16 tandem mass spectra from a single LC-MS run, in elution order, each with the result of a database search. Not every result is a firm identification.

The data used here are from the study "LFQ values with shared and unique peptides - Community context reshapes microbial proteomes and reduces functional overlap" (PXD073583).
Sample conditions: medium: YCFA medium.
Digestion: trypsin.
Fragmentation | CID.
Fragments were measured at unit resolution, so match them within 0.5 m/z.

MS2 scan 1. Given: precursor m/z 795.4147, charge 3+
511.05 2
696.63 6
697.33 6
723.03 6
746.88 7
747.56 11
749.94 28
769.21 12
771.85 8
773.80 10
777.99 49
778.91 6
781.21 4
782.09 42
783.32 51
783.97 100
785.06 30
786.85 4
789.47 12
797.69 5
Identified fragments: -
ID: no reliable match

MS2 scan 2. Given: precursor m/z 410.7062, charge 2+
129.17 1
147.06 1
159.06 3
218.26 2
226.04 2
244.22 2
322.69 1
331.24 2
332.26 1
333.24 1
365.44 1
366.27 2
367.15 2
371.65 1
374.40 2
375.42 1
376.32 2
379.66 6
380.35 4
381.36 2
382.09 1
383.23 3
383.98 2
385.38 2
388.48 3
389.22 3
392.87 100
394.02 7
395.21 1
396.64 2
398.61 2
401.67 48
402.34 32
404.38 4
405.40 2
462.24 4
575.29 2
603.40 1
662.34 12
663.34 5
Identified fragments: 462.24 [y4], 662.34 [y6], 159.06 [b2], 331.24 [a4], 401.67 [precursor-H2O++], 663.34 [y6 isotope]
ID: GTSLEDAK (95%)

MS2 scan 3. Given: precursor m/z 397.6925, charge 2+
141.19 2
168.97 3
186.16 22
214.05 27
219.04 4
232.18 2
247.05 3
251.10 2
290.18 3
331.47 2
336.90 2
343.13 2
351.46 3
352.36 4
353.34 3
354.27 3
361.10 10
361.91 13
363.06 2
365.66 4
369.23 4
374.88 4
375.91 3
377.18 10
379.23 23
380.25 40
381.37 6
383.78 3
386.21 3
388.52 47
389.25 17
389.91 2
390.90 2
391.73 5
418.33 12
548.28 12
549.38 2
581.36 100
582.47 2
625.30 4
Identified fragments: 232.18 [y2], 361.10 [y3], 418.33 [y4], 581.36 [y5], 214.05 [b2], 377.18 [b3], 186.16 [a2], 388.52 [precursor-H2O++], 582.47 [y5 isotope]
ID: NVYGEGR (55%)

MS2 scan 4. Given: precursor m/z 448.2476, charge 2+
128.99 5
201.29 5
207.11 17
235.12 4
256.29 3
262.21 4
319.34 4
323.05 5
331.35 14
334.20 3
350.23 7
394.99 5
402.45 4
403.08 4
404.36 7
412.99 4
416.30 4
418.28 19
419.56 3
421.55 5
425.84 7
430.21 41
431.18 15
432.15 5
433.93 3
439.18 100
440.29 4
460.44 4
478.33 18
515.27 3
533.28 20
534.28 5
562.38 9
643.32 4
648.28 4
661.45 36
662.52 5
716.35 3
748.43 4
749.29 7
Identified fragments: 319.34 [y3], 418.28 [y4], 533.28 [y5], 661.45 [y6], 331.35 [y6++], 235.12 [b2], 478.33 [b4], 648.28 [b6], 749.29 [b7], 515.27 [y5-H2O], 643.32 [y6-H2O], 207.11 [a2], 439.18 [precursor-H2O++], 534.28 [y5 isotope], 662.52 [y6 isotope]
ID: SFKDVATK (99%)

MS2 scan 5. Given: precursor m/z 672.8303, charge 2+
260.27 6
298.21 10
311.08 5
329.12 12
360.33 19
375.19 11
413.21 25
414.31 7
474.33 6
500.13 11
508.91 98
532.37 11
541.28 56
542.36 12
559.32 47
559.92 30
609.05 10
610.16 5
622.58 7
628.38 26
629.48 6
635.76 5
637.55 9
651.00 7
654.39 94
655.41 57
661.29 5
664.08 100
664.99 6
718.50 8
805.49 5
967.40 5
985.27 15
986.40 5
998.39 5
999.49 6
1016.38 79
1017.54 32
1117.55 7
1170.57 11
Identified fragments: -
ID: none found

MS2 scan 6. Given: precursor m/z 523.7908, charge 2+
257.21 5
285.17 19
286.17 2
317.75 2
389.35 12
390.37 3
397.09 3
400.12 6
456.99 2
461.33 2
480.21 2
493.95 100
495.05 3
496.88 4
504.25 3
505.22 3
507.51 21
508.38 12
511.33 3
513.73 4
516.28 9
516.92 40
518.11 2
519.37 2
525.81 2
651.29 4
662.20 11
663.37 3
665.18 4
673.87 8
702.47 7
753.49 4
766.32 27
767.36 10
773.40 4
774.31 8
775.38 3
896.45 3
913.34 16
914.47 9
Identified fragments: -
ID: no confident match

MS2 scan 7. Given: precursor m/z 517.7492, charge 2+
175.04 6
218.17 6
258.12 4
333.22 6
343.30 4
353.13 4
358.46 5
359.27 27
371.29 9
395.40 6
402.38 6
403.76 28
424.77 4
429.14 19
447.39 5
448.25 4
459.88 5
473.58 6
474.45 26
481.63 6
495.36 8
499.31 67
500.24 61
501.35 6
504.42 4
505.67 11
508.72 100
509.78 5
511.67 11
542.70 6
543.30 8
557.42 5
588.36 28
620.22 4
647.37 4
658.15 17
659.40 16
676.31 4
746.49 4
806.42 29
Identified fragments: 175.04 [y1], 359.27 [y3], 474.45 [y4], 588.36 [y5], 659.40 [y6], 806.42 [y7], 403.76 [y7++], 447.39 [b4], 676.31 [b6], 543.30 [b5-H2O], 508.72 [precursor-H2O++]
ID: EVFANDPSR (98%)

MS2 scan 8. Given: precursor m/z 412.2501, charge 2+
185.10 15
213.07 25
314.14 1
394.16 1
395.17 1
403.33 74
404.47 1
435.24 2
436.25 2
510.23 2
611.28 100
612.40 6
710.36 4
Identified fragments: 510.23 [y4], 611.28 [y5], 710.36 [y6], 213.07 [b2], 314.14 [b3], 394.16 [y3-NH3], 395.17 [b4-H2O], 185.10 [a2], 403.33 [precursor-H2O++], 612.40 [y5 isotope]
ID: IVTVTYK (80%)

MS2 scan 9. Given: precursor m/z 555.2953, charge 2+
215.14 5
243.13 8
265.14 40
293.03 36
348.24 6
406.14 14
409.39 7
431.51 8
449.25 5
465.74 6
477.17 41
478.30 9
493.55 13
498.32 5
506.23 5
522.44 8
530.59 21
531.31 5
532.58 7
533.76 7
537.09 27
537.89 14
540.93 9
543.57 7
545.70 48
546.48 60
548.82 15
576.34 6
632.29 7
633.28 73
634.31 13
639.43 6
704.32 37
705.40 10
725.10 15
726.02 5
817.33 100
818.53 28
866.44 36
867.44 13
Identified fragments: -
ID: no confident match

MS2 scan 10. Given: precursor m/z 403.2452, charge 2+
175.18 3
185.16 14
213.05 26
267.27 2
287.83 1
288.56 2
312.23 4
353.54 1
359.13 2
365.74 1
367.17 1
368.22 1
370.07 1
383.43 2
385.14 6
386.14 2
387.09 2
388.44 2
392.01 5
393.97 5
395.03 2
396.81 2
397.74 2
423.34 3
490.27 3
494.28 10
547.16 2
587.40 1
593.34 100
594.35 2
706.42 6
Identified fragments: 423.34 [y3], 494.28 [y4], 593.34 [y5], 706.42 [y6], 213.05 [b2], 312.23 [b3], 185.16 [a2], 594.35 [y5 isotope]
ID: VLVAFEK (75%)

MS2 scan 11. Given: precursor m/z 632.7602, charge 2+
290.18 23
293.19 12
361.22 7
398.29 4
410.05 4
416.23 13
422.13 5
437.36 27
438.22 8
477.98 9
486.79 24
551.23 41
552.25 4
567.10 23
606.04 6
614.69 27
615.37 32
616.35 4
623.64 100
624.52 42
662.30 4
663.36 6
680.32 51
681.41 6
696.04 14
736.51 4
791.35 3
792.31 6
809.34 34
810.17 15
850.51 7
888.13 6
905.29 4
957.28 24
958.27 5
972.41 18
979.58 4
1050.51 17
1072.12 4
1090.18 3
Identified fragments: 290.18 [y2], 437.36 [y3], 551.23 [y4], 680.32 [y5], 809.34 [y6], 972.41 [y7], 486.79 [y7++], 293.19 [b2], 662.30 [y5-H2O], 663.36 [y5-NH3], 791.35 [y6-H2O], 792.31 [y6-NH3], 567.10 [b4-H2O], 957.28 [b7-H2O], 623.64 [precursor-H2O++], 552.25 [y4 isotope], 681.41 [y5 isotope], 810.17 [y6 isotope]
ID: EYYEENFDR (99%)

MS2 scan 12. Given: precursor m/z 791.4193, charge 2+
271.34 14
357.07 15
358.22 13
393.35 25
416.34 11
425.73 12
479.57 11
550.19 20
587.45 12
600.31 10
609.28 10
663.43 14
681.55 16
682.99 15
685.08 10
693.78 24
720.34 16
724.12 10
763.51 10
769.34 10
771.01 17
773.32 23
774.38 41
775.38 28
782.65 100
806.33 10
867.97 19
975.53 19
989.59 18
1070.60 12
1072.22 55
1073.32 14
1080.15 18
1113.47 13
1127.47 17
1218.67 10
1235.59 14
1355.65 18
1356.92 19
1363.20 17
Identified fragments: 771.01 [y7], 682.99 [b7], 867.97 [b10], 1072.22 [b12], 1073.32 [b12 isotope]
ID: IIVDAGNGAGGFYVTK (50%)

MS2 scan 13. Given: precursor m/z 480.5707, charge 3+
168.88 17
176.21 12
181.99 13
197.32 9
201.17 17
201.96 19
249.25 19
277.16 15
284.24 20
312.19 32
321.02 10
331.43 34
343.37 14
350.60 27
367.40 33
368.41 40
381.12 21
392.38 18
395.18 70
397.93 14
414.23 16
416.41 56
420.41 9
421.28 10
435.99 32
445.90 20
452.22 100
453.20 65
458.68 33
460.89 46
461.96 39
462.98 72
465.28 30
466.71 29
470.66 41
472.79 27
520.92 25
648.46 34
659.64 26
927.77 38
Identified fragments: -
ID: unassigned

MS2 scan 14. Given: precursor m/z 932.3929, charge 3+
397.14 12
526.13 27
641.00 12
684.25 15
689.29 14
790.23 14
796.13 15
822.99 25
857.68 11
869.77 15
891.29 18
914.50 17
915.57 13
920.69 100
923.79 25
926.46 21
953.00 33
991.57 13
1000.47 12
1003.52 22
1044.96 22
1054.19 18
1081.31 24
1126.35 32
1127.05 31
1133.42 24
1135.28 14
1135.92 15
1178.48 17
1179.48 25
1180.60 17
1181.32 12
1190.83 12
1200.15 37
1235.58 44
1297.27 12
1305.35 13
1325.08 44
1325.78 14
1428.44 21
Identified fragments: -
ID: no peptide assigned

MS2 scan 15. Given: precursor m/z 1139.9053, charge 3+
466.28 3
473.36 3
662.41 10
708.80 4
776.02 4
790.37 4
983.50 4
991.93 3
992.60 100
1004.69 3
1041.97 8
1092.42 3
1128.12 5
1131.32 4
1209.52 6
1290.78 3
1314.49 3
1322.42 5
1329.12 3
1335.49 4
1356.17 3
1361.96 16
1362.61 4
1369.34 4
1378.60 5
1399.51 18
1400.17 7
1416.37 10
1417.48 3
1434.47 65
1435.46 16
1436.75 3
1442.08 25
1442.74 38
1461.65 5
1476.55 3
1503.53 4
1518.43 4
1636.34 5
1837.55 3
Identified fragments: 466.28 [y4], 662.41 [y6], 790.37 [y7], 992.60 [y18++], 1041.97 [y19++], 1092.42 [y20++], 1335.49 [b12], 1434.47 [b13], 1314.49 [b24++], 1378.60 [b25++], 1476.55 [b27++], 1636.34 [b30++], 1436.75 [y13-H2O], 983.50 [y18-H2O++], 1361.96 [y25-H2O++ or y25-NH3++], 1435.46 [b13 isotope]
ID: VVTYQSNVLETTVPDTDTYVLDSSQPVGYVK (60%)

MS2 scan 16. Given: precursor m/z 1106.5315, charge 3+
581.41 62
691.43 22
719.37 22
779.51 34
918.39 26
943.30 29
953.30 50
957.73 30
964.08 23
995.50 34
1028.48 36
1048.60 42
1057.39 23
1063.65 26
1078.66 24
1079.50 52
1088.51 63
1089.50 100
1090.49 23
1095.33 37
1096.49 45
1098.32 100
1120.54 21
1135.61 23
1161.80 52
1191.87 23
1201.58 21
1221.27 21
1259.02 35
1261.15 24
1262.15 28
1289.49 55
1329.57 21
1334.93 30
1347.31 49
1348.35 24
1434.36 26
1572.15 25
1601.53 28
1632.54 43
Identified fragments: 719.37 [y7], 995.50 [y9], 779.51 [y14++], 943.30 [y17++], 1028.48 [y19++], 1079.50 [y20++], 1135.61 [y21++], 1201.58 [y22++], 1048.60 [b8], 1572.15 [b28++], 1161.80 [b9 or b20++]
ID: YFNDDYVMLTGLQSIGDNLYYLGADGIMR (75%)